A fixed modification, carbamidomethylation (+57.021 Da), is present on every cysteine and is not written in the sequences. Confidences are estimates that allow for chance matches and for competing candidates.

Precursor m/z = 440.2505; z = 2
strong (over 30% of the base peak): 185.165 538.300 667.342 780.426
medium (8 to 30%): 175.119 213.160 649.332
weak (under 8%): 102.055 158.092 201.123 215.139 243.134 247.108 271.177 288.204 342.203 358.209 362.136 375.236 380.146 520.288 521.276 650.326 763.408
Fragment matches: y1+ +R = 175.119, y2+ +L = 288.204, y3+ +S = 375.236, y4+ +Y = 538.300, y5+ +E = 667.342, y6+ +L = 780.426, b2+ +VL = 213.160, b3+ +E = 342.203, y1-NH3+ = 158.092, y2-NH3+ = 271.177, y3-NH3+ = 358.209, y4-H2O+ = 520.288, y4-NH3+ = 521.276, y5-H2O+ = 649.332, a2+ = 185.165, internal SL = 201.123, internal LE-CO = 215.139, internal LE = 243.134, internal EYS-H2O = 362.136, internal EYS = 380.146, Imm-E = 102.055
Best candidate: VLEYSLR (99%)
Modified residues: none | Calculated monoisotopic mass: 878.4862 Da | Matched intensity: 98% | Bonds covered: 6 of 6 | Protein match: ATP-dependent Clp protease ATP-binding subunit ClpC1 (clpC1, A0A0D8FUM5) | Order not fixed by the main ion series: none

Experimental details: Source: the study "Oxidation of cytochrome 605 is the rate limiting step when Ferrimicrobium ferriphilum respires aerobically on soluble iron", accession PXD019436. The specimen is from Ferrimicrobium acidiphilum DSM 19497. Experimental condition: strain: DSM 19497; material: cells. The proteins were cleaved with trypsin. The instrument in this experiment was Orbitrap Fusion; ions were fragmented by HCD.